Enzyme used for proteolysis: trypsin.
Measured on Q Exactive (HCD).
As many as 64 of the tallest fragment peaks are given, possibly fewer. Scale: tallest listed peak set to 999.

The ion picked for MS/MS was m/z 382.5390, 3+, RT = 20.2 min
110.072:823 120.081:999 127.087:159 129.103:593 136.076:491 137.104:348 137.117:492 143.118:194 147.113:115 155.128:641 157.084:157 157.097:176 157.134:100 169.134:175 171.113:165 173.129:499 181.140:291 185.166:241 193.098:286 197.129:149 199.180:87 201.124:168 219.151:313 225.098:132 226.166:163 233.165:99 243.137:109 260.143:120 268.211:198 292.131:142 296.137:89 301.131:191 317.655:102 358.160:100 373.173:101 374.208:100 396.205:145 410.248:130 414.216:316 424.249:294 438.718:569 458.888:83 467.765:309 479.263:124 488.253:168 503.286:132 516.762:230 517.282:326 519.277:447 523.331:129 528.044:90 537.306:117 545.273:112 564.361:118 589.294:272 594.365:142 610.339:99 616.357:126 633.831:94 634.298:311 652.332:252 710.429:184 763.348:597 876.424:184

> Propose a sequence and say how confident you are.
LGVIEDHSNR(+6)
Reliability: 99%
Alternatives: -

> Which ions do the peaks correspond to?
H immonium 110.072
y6 763.348
y7(2+) 438.718
y4 519.277
y5 634.298
y1 181.140
y9(2+) 516.762
a2 143.118
y7 876.424
y8(2+) 488.253
b2 171.113
y4(2+) 260.143
y5(2+) 317.655
y6-18(2+) 373.173
internal-IED 358.160